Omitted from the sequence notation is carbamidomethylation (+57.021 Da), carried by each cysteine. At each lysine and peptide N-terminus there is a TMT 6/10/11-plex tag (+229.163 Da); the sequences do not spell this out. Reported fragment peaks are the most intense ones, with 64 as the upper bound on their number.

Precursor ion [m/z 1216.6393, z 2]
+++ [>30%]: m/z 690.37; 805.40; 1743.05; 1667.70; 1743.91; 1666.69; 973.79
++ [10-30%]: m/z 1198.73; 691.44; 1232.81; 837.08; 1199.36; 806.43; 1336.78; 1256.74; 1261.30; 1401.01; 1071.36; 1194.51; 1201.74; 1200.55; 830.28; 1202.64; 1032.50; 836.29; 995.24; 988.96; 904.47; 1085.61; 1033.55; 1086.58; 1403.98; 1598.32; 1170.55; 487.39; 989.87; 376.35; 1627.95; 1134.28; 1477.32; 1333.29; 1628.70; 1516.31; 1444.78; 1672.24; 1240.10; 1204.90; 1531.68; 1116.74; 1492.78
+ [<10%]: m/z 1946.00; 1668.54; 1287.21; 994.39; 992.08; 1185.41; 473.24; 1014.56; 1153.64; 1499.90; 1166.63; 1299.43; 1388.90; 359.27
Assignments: y4 = 690.37; y5 = 805.40; b14 = 1743.05; b14 M+1 = 1743.91; y16 2+ = 973.79; y4 M+1 = 691.44; y5 M+1 = 806.43; y7 = 1032.50; y6 = 904.47; b8 = 1085.61; b2 = 487.39; y1 = 376.35; b13 = 1627.95; y12 = 1531.68; y16 = 1946.00; y7-H2O = 1014.56
Top candidate: EQPPGYAIDTVQVN[+0.9840]GQEK 0.98
Calculated monoisotopic mass: 2431.2637 Da | Mass error: +0.2 ppm | Bonds covered: 8 of 17 | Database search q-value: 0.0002 | Organism: Homo sapiens | Precursor neutral mass: 2431.264 Da

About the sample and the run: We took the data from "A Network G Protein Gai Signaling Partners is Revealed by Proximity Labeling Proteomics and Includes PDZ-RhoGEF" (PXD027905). The origin of the sample is Homo sapiens. The digesting enzyme was trypsin. Precursors were fragmented using CID; instrument: Orbitrap Fusion. Fragment tolerance: 0.5 m/z.